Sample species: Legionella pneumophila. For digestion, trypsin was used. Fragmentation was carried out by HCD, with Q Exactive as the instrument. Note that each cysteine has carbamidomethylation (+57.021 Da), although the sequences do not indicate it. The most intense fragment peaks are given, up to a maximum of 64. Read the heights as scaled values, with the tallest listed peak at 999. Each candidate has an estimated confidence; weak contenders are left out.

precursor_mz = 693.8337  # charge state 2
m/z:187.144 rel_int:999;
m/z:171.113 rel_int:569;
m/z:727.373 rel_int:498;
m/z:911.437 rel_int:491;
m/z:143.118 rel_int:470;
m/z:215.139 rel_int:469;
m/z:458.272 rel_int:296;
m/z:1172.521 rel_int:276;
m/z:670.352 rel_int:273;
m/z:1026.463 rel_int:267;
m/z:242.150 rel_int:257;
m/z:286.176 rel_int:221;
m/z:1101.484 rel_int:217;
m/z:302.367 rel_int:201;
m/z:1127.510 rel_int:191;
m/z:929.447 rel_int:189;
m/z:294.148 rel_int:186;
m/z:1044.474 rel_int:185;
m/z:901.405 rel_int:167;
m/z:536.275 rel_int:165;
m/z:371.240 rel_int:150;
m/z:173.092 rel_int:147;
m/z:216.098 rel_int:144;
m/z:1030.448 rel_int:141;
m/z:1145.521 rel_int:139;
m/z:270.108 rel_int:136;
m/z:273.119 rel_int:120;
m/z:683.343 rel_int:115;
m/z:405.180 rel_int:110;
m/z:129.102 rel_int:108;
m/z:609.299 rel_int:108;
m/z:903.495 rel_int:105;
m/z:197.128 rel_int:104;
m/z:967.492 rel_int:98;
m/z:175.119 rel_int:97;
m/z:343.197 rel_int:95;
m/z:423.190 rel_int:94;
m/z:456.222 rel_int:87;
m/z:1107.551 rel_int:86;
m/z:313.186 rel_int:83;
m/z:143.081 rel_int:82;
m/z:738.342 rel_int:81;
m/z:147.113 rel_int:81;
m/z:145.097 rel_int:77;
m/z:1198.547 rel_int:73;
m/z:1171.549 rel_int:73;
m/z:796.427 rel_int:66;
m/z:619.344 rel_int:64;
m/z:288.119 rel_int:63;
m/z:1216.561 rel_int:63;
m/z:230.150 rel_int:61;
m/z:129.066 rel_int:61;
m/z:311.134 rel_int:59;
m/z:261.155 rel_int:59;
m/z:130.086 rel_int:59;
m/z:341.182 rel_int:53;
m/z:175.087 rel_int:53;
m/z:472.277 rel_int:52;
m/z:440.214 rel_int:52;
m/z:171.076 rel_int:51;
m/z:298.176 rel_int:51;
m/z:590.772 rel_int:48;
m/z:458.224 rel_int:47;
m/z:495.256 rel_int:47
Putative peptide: TLAAEYENSFNK
Confidence in the match: near certain
Mods: none; Mass error: +4.7 ppm; Cleavages seen: 9 of 11; Residues whose order the peaks leave open: T1-L2, S9-F10
Matched peaks: y1-H2O 129.102, y1-NH3 130.086, y1 147.113, a2 187.144, b2-H2O 197.128, b2 215.139, y2 261.155, b3 286.176, y4 495.256, y5 609.299, y6 738.342, y7 901.405, y8 1030.448, y9 1101.484, y10 1172.521